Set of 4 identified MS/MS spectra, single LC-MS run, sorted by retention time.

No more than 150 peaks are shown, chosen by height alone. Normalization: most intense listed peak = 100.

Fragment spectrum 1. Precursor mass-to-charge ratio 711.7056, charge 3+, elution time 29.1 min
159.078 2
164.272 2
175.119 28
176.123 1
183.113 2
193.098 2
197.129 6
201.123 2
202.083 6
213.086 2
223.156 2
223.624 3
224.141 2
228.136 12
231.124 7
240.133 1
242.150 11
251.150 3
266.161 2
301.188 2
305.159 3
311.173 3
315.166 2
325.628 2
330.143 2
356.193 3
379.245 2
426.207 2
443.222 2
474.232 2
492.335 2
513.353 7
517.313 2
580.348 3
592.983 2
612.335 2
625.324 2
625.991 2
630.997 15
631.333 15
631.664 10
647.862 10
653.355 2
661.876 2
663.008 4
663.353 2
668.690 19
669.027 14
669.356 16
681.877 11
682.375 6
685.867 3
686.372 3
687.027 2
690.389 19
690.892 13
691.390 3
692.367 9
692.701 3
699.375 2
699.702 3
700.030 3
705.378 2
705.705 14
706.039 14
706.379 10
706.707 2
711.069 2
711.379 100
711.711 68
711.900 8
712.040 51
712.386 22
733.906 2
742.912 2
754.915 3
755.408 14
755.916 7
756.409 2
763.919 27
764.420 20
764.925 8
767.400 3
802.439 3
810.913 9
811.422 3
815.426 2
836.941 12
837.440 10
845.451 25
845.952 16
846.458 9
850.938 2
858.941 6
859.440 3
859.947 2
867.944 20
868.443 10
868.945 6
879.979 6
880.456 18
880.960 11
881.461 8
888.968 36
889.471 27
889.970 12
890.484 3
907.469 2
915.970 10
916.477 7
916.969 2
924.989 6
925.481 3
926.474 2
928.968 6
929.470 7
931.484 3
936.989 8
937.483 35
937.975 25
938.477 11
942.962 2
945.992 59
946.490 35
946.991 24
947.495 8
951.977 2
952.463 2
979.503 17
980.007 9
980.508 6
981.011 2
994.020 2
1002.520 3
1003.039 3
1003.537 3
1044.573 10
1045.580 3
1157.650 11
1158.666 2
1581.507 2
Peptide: GAINSYFGYGGYGRRPLKR isolated at M+1
Match confidence: very strong
Formula: C97H146N30O25
Intensity explained: 74%
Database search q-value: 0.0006
Precursor neutral mass: 2132.095 Da (M+1 peak)
Interpreted peaks: 711.38 prec+++, 711.71 prec+++ iso1, 945.99 y16++, 712.04 prec+++ iso2, 888.97 y15++, 946.49 y16++ iso1, 937.48 y16-NH3++, 175.12 y1, 763.92 y13++, 889.47 y15++ iso1, 845.45 y14++, 946.99 y16++ iso2, 764.42 y13++ iso1, 668.69 y17+++, 690.39 y12++, 880.46 y15-NH3++, 979.50 b18++, 845.95 y14++ iso1, 669.36 y17+++ iso2, 631.00 y16+++, 631.33 y16+++ iso1, 705.71 prec-NH3+++, 669.03 y17+++ iso1, 755.41 y13-NH3++, 706.04 prec-NH3+++ iso1, 690.89 y12++ iso1, 889.97 y15++ iso2, 836.94 y14-NH3++, 228.14 int. IN, 681.88 y12-NH3++, 880.96 y15-NH3++ iso1, 242.15 b3, 706.38 prec-NH3+++ iso2, 837.44 y14-NH3++ iso1, 631.66 y16+++ iso2, 980.01 b18++ iso1, 692.37 y18+++, 846.46 y14++ iso2, 936.99 y16-H2O++, 947.50 y16++ iso3, 764.93 y13++ iso2, 881.46 y15-NH3++ iso2, 513.35 y4, 755.92 y13-NH3++ iso1, 682.38 y12-NH3++ iso1, 980.51 b18++ iso2, 202.08 int. NS, 691.39 y12++ iso2, 692.70 y18+++ iso1, 1002.52 y17++, 356.19 b4, 580.35 y10++, 981.01 b18++ iso3, 315.17 int. INS, 994.02 y17-NH3++, 705.38 prec-H2O+++, 661.88 y11++, 224.14 b3-H2O, 706.71 prec-NH3+++ iso3, 443.22 b5, 653.36 y11-NH3++, 176.12 y1 iso1

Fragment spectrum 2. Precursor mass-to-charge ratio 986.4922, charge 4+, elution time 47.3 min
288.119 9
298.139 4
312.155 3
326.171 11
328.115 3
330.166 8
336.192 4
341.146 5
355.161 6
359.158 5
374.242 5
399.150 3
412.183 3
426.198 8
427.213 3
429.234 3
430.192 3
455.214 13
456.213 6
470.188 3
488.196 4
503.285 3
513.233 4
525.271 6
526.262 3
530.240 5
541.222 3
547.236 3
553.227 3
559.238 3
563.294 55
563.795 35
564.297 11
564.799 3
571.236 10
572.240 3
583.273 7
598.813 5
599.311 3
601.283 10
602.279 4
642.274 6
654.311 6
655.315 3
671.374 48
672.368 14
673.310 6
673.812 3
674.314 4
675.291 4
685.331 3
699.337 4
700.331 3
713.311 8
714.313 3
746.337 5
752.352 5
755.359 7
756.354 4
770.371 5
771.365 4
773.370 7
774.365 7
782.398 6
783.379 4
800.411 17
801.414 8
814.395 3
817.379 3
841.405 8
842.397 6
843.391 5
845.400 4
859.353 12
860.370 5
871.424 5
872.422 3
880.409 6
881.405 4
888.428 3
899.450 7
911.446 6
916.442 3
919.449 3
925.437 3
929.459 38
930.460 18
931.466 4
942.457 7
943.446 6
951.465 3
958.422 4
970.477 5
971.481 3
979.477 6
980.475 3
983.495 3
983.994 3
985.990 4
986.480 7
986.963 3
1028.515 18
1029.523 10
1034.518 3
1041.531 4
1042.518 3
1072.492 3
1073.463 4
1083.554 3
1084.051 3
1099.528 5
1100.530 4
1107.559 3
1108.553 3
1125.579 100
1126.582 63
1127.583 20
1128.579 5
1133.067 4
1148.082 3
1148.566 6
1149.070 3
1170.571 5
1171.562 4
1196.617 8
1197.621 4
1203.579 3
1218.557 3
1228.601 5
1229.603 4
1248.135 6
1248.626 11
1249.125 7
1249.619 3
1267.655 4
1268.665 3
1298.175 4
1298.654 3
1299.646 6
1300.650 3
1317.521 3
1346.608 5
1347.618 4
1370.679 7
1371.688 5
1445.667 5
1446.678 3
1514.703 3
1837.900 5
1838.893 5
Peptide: LESEAAATSTEQQVSLEVTKPQETDAAPVEEPAEQVK isolated at M+3
Match confidence: very strong
Formula: C166H271N43O67
Intensity explained: 70%
Precursor neutral mass: 3941.940 Da (M+3 peak)
Interpreted peaks: 1125.58 y10, 1126.58 y10 iso1, 563.29 y10++, 671.37 y6, 929.46 y8, 563.80 y10++ iso1, 1127.58 y10 iso2, 930.46 y8 iso1, 1028.52 y9, 800.41 y7, 455.21 int. PVEE, 1248.63 y23++ iso1, 564.30 y10++ iso2, 326.17 int. PVE, 571.24 int. PQETD, 1029.52 y9 iso1, 601.28 b6, 288.12 int. SEA, 330.17 b3, 426.20 int. PAEQ, 801.41 y7 iso1, 1196.62 y11, 755.36 b8-H2O, 773.37 b8, 1249.13 y23++ iso2, 583.27 b6-H2O, 782.40 y7-H2O, 1248.14 y23++, 355.16 int. PQE, 654.31 b7-H2O, 642.27 int. PQETDA, 911.45 y8-H2O, 525.27 int. PAEQV, 842.40 b9-H2O, 456.21 int. PQET, 943.45 b10-H2O, 598.81 y11++, 359.16 int. TEQ, 1838.89 y17 iso1, 1837.90 y17, 341.15 int. TEQ-H2O, 1128.58 y10 iso3, 530.24 b5, 1346.61 b13, 1445.67 b14, 374.24 y3, 1267.66 y12, 298.14 int. EPA, 931.47 y8 iso2, 1197.62 y11 iso1, 783.38 y7-NH3, 1347.62 b13 iso1, 336.19 y6++, 1249.62 y23++ iso3, 1218.56 b12, 503.29 y4, 1268.67 y12 iso1, 1083.55 y20++, 429.23 int. VSLE, 1514.70 b15-H2O, 599.31 y11++ iso1, 1108.55 y10-NH3, 983.50 y18++, 919.45 y17++, 572.24 int. PQETD iso1, 564.80 y10++ iso3, 1148.08 y21++, 655.32 b7-H2O iso1, 1446.68 b14 iso1, 1072.49 b11-H2O, 1107.56 y10-H2O, 312.16 b3-H2O, 1084.05 y20++ iso1, 983.99 y18++ iso1

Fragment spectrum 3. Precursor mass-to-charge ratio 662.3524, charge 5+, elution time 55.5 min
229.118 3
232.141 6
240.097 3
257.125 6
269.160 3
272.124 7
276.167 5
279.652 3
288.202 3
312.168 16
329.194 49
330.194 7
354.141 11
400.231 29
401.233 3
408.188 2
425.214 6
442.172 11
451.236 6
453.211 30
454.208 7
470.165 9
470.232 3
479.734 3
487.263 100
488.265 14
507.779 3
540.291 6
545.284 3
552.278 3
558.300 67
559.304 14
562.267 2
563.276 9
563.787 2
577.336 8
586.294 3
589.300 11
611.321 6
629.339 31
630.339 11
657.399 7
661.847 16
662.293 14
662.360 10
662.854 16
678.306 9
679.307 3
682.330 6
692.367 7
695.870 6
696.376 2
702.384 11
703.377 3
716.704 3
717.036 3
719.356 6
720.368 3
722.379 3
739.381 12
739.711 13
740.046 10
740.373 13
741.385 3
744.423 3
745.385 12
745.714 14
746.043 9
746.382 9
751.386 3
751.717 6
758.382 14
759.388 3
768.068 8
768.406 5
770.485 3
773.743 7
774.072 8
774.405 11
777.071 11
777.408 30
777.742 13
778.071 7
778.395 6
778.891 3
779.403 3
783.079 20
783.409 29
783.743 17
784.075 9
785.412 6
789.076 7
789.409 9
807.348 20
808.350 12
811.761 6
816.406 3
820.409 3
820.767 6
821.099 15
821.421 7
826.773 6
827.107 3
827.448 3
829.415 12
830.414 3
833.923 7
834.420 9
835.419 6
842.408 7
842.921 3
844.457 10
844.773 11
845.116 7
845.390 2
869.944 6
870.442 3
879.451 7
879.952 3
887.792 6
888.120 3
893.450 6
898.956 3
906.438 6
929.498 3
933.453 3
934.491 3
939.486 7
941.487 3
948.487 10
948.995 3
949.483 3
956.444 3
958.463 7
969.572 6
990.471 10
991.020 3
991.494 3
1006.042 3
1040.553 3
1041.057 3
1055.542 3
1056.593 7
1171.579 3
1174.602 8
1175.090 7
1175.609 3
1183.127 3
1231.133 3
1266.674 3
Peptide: QGANVVVNHLGLEKDQPHLDSLIAEAASAPGR isolated at M+1
Match confidence: strong
Formula: C142H232N44O47
Intensity explained: 41%
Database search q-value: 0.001
Precursor neutral mass: 3306.726 Da (M+1 peak)
Interpreted peaks: 487.26 y5, 558.30 y6, 329.19 y3, 629.34 y7, 453.21 b5-NH3, 400.23 y4, 312.17 y3-NH3, 559.30 y6 iso1, 488.27 y5 iso1, 758.38 y8, 745.39 y15-H2O++, 829.42 y9, 354.14 b4-NH3, 630.34 y7 iso1, 789.41 b22+++ iso1, 1174.60 b22-NH3++, 272.12 int. AEA, 789.08 b22+++, 330.19 y3 iso1, 540.29 y6-H2O, 257.13 b3, 451.24 b9-H2O++, 751.72 b21+++ iso1, 232.14 y2, 611.32 y7-H2O, 826.77 b23+++, 1231.13 b23-NH3++, 830.41 y9 iso1, 751.39 b21+++, 240.10 b3-NH3, 507.78 b10-H2O++, 759.39 y8 iso1, 827.45 b23+++ iso2, 722.38 b20+++, 279.65 y6++, 1266.67 b24-NH3++, 401.23 y4 iso1, 229.12 int. LD, 552.28 b6-NH3, 827.11 b23+++ iso1, 1183.13 b22++, 470.23 b5

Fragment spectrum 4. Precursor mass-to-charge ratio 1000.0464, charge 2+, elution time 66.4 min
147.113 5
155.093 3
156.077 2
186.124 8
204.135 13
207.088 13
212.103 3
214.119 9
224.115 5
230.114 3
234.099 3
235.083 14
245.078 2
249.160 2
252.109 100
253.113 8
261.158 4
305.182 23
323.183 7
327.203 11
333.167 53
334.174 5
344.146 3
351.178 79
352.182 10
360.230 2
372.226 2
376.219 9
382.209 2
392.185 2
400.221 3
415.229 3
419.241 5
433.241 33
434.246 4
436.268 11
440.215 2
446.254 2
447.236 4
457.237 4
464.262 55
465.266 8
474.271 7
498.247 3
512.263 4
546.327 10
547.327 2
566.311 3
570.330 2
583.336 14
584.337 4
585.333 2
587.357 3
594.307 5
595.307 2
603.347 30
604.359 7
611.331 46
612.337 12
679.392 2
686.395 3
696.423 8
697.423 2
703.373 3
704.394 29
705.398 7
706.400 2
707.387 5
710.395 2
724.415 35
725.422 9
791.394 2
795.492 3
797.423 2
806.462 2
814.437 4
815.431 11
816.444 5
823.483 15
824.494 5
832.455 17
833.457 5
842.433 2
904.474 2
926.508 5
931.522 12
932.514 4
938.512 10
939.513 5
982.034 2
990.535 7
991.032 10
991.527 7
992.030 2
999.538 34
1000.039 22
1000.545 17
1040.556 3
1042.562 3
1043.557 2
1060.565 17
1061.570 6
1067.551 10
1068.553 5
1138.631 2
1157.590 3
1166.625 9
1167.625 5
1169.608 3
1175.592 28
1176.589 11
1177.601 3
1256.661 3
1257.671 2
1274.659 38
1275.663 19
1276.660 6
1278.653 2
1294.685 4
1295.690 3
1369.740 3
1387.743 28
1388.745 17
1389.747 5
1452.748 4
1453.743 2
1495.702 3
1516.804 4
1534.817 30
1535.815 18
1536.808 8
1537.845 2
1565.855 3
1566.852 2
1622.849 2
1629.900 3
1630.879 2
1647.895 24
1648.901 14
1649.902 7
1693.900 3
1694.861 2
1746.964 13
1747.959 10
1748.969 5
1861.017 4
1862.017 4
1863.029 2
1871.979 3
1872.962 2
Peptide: HNVLFIVDEVQTGLGATGK isolated at M+1
Match confidence: very strong
Formula: C89H144N24O28
Intensity explained: 91%
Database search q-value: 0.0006
Precursor neutral mass: 1998.078 Da (M+1 peak)
Interpreted peaks: 252.11 b2, 351.18 b3, 464.26 b4, 333.17 b3-H2O, 611.33 b5, 1274.66 y13, 724.42 b6, 999.54 prec++, 433.24 y5, 1534.82 y15, 603.35 y7, 704.39 y8, 1387.74 y14, 1175.59 y12, 1647.90 y16, 305.18 y3, 1000.04 prec++ iso1, 1275.66 y13 iso1, 1535.82 y15 iso1, 1060.57 y11, 1388.75 y14 iso1, 1000.55 prec++ iso2, 832.46 y9, 823.48 b7, 1648.90 y16 iso1, 583.34 a5, 235.08 b2-NH3, 204.14 y2, 1746.96 y17, 612.34 b5 iso1, 931.52 y10, 1176.59 y12 iso1, 327.20 int. NVL, 436.27 a4, 815.43 y9-NH3, 938.51 b8, 546.33 y6, 991.03 prec-NH3++, 352.18 b3 iso1, 1067.55 b9, 1747.96 y17 iso1, 214.12 int. NV, 725.42 b6 iso1, 376.22 y4, 1166.63 b10, 696.42 a6, 1536.81 y15 iso2, 186.12 y2-H2O, 465.27 b4 iso1, 253.11 b2 iso1, 705.40 y8 iso1, 990.54 prec-H2O++, 991.53 prec-NH3++ iso1, 474.27 int. NVLF, 1649.90 y16 iso2, 323.18 a3, 1276.66 y13 iso2, 1061.57 y11 iso1, 147.11 y1, 224.12 a2, 334.17 b3-H2O iso1, 824.49 b7 iso1, 1748.97 y17 iso2, 594.31 b5-NH3, 833.46 y9 iso1, 1389.75 y14 iso2, 939.51 b8 iso1, 1167.63 b10 iso1, 1068.55 b9 iso1, 707.39 b6-NH3, 1294.69 b11, 1862.02 y18 iso1, 814.44 y9-H2O, 1861.02 y18, 447.24 b4-NH3, 584.34 a5 iso1, 1452.75 b13, 1516.80 y15-H2O, 434.25 y5 iso1, 261.16 int. LF, 795.49 a7, 344.15 int. VDE, 1256.66 y13-H2O, 234.10 b2-H2O, 1295.69 b11 iso1, 1042.56 y11-H2O, 1369.74 y14-H2O, 1177.60 y12 iso2, 212.10 int. QT-H2O, 1157.59 y12-H2O, 415.23 y5-H2O, 1629.90 y16-H2O, 1693.90 b16, 230.11 int. QT, 400.22 int. QTGL, 992.03 prec-NH3++ iso2, 360.23 int. VLF, 706.40 y8 iso2, 446.25 b4-H2O, 547.33 y6 iso1, 697.42 a6 iso1, 1630.88 y16-NH3, 1863.03 y18 iso2, 1138.63 a10, 1257.67 y13-H2O iso1, 245.08 int. DE, 806.46 b7-NH3, 595.31 b5-NH3 iso1, 1622.85 b15, 1453.74 b13 iso1, 1043.56 y11-H2O iso1

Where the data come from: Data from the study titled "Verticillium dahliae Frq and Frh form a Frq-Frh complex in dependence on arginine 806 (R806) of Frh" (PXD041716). Material from Verticillium dahliae JR2 was analysed. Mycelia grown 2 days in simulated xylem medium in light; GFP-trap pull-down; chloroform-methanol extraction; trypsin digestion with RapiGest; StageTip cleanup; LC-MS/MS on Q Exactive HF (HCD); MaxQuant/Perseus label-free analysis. The proteins had been digested by trypsin. Mass spectrometer: Q Exactive HF. Fragmentation method: HCD.